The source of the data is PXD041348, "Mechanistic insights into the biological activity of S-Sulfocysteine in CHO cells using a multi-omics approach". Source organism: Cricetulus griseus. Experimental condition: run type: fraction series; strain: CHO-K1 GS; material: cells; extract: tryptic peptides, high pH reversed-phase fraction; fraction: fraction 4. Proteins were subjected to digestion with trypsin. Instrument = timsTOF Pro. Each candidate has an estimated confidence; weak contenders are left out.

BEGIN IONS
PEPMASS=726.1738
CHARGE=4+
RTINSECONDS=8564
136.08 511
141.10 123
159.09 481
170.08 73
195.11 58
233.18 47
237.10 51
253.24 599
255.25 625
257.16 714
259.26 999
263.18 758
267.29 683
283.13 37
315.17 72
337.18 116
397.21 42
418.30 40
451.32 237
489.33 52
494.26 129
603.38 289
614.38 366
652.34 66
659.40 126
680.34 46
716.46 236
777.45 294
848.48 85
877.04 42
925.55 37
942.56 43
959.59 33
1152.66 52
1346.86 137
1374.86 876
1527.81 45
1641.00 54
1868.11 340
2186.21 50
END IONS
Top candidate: [TMTpro]-LANLPEK[TMTpro]PPAIDWAYYK[TMTpro]
P(correct): 0.99
Protein: ATP synthase peripheral stalk subunit d, mitochondrial (Atp5pd, G3GTF9); Location: 42-58; Observed mass: 2900.666 Da; Stretches of unproven order: P5-E6, P8-I11
Fragment matches: y1 +K[TMTpro] = 451.32, y2 +Y = 614.38, y3 +Y = 777.45, y4 +A = 848.48, y10 = 1527.81, y13 +PEK[TMTpro] = 2186.21, b1 +[TMTpro]-L = 418.30, b2 +A = 489.33, b3 +N = 603.38, b4 +L = 716.46, b6 +PE = 942.56, b7 +K[TMTpro] = 1374.86, b11^2 = 877.04, b12 +D = 1868.11, a7 = 1346.86, int PP = 195.11, int PPAID = 494.26, int PEK[TMTpro] = 659.40, int PPAIDW = 680.34, imm(Y) = 136.08, imm(W) = 159.09